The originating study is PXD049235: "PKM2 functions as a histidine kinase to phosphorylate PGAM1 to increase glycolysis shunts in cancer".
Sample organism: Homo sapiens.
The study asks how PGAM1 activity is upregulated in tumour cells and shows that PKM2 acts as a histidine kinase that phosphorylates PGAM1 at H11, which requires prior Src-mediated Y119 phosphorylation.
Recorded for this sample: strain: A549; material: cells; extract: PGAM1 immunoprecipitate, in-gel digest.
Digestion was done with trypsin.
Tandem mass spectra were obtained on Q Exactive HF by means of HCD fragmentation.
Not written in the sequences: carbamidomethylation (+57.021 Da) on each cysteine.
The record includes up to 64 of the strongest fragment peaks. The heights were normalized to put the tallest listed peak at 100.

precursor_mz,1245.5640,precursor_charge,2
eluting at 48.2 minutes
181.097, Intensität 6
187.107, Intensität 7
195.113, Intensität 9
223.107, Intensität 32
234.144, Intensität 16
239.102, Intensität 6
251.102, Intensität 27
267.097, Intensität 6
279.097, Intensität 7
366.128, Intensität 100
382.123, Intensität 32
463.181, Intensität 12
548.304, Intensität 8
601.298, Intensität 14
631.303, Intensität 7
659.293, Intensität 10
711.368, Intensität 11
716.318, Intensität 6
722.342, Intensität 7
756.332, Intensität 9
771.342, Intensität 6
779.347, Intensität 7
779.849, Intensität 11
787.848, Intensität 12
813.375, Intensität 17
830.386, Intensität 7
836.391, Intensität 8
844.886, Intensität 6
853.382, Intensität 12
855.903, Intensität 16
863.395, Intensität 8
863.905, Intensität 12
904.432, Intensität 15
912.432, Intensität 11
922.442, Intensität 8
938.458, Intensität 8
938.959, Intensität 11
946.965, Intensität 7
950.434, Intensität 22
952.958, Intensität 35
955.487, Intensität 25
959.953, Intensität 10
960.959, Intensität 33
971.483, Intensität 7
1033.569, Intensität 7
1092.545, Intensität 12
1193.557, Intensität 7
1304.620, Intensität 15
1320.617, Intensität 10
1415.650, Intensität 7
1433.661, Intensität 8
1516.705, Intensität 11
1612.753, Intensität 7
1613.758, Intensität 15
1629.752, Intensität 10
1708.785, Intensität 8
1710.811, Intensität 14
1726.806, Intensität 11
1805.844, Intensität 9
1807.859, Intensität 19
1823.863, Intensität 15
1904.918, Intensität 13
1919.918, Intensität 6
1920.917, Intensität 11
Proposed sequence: no peptide assigned
Neutral mass: 2489.113 Da